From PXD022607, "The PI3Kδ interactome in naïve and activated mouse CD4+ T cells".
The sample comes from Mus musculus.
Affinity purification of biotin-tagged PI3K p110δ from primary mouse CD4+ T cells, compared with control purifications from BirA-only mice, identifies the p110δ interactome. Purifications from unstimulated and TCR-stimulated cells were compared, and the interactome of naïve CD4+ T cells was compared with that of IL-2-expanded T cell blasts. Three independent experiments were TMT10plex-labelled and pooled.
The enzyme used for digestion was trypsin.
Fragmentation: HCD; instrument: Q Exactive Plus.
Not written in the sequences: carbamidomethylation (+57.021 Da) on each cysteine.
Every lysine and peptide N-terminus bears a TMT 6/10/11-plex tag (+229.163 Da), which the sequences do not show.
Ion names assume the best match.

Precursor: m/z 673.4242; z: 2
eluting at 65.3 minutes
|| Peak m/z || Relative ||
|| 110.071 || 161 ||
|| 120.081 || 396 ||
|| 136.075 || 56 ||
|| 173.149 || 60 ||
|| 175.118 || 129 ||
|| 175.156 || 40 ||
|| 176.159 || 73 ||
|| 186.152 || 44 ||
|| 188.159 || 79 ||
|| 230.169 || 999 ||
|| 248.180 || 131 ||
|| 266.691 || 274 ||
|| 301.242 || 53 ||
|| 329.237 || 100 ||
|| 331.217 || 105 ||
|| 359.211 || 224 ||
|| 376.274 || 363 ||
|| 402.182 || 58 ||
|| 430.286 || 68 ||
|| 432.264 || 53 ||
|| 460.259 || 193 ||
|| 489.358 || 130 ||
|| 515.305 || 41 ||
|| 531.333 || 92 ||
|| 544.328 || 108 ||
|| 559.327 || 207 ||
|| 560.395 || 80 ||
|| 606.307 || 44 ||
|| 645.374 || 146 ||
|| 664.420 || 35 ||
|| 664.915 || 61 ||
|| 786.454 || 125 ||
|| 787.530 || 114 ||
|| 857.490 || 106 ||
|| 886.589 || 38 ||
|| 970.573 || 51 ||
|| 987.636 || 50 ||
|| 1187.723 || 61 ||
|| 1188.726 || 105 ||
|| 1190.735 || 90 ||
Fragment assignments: 376.274: y1, 489.358: y2, 560.395: y3, 886.589: y6, 987.636: y7, 359.211: b1, 460.259: b2, 559.327: b3, 786.454: b5, 857.490: b6, 970.573: b7, 331.217: a1, 432.264: a2, 531.333: a3, 664.420: parent-H2O 2+, 664.915: parent-NH3 2+, 230.169: intact tag
Best candidate: ETVLNALK, 50% or ETVINALK, 50%
These differ only by I and L, which have the same mass.
Measured neutral mass: 1344.834 Da